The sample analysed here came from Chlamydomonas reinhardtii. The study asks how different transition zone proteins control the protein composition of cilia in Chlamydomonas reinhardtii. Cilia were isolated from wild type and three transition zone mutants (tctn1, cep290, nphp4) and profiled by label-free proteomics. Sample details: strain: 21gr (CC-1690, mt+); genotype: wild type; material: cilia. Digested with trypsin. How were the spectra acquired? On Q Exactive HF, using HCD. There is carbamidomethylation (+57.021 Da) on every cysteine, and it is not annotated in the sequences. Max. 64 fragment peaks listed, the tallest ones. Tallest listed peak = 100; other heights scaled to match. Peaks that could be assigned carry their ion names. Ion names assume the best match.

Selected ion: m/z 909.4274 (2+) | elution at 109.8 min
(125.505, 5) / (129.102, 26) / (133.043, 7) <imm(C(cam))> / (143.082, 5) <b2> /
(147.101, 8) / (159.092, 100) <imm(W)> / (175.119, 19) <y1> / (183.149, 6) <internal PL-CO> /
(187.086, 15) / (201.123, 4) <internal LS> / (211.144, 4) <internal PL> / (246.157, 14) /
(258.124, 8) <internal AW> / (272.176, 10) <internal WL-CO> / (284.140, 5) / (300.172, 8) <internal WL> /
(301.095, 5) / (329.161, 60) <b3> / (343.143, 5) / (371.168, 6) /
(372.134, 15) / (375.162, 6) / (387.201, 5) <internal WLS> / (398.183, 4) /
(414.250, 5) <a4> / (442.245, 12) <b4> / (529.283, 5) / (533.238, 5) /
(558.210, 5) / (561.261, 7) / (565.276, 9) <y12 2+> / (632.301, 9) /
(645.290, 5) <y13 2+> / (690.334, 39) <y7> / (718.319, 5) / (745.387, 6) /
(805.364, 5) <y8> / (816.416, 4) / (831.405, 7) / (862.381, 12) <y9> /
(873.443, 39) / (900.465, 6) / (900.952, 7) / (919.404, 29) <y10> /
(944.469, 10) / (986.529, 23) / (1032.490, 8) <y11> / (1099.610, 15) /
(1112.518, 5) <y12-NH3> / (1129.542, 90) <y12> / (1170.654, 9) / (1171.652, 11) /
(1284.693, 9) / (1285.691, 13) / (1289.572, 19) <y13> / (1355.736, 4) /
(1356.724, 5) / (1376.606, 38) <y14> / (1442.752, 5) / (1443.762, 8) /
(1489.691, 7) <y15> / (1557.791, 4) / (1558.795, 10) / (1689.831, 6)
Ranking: {"AAWLSCPLGGDGGGACLR": "confident"}
Theoretical neutral mass: 1816.8349 Da | Precursor error: +3.0 ppm | Cleavages seen: 11 of 17 | Protein match: SRCR domain-containing protein (CHLRE_05g240700v5, A0A2K3DT68) | Species: Chlamydomonas reinhardtii | Measured neutral mass: 1816.840 Da
Likely co-fragmented peptide: KMDSANALIGALAGEEAR, charge 2, m/z 908.97; its peaks: y2 246.157, b5 533.238, y5 561.261, y6 632.301, b7 718.319, y7 745.387, y8 816.416, b8 831.405, y9 873.443, y10 986.529, y11 1099.610, y12 1170.654, y13 1284.693, y14 1355.736, y15 1442.752, y16 1557.791